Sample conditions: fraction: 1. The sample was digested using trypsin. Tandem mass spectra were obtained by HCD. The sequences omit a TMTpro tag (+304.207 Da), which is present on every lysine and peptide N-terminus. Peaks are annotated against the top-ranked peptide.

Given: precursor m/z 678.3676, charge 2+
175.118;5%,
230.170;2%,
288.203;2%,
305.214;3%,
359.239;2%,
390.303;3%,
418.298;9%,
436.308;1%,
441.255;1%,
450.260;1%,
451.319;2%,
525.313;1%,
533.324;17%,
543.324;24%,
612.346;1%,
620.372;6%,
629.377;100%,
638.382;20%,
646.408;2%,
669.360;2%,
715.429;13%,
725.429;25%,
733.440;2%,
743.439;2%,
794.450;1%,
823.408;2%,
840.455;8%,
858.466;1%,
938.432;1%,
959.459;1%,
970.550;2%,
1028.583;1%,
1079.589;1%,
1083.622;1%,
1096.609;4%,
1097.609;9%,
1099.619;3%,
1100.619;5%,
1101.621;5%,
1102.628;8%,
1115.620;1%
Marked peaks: 175.118 -> y1 | 288.203 -> y2 | 359.239 -> y3 | 543.324 -> y5 | 823.408 -> y7 | 938.432 -> y8 | 418.298 -> b1 | 533.324 -> b2 | 646.408 -> b3 | 525.313 -> y5-H2O | 612.346 -> y6-H3PO4 | 725.429 -> y7-H3PO4 | 840.455 -> y8-H3PO4 | 715.429 -> b4-H3PO4 | 970.550 -> b7-H3PO4 | 390.303 -> a1 | 629.377 -> p-H3PO4 2+ | 669.360 -> p-H2O 2+ | 305.214 -> intact tag
Likeliest peptide: IDIS[Phospho]PSALR
Assignment confidence: 0.95
Close rivals: nothing close
Chemical formula: C50[13C]7H100N13[15N]2O20P
Calculated mass: 1354.7182 Da
Share of listed intensity explained: 73%
Cleavages seen: 7 of 8
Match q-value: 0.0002